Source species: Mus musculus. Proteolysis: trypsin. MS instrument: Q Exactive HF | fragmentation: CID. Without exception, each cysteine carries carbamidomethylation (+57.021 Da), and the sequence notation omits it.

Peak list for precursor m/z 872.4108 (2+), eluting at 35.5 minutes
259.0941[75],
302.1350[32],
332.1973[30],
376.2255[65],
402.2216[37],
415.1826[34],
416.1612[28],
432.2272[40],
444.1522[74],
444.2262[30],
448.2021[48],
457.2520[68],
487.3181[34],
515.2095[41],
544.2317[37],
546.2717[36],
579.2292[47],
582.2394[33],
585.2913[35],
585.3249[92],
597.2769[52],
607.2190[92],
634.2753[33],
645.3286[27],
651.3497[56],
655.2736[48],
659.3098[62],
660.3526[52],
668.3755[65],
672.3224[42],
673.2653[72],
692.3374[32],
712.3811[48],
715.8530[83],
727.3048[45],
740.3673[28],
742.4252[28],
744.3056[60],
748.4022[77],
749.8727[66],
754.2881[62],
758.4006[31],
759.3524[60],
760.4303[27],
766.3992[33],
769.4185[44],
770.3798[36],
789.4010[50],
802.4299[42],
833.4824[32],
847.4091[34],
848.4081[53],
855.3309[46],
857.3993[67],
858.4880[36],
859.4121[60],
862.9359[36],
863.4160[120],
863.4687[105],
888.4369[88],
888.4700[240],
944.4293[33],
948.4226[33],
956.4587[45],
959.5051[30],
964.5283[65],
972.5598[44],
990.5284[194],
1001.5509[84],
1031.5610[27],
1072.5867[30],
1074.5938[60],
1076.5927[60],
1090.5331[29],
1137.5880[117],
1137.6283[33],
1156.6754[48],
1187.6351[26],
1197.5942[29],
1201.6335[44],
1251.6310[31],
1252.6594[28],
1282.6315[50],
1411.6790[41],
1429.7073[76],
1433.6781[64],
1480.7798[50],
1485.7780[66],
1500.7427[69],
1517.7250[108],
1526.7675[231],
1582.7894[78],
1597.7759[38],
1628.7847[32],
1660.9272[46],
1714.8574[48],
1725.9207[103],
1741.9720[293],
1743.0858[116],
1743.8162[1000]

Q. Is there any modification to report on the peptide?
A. No.

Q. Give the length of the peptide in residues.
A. A total of 14 residues.

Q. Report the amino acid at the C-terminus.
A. Residue: lysine (K).

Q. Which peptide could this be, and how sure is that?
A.
* CGPEYFTECLNLIK: 99%

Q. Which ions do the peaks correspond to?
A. 487.3181 y4, 760.4303 y6, 990.5284 y8, 1137.5880 y9, 1429.7073 y11, 1526.7675 y12, 444.1522 b4, 607.2190 b5, 754.2881 b6, 855.3309 b7, 1282.6315 y10-H2O, 1411.6790 y11-H2O, 416.1612 a4, 863.4160 precursor-H2O++

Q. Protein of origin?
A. Elongator complex protein 1 (Elp1, Q7TT37), residues 954 to 967.

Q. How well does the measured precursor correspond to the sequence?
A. The expected m/z is 872.4077, making the error +3.6 ppm.

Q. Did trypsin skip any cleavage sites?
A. Missed sites: 0.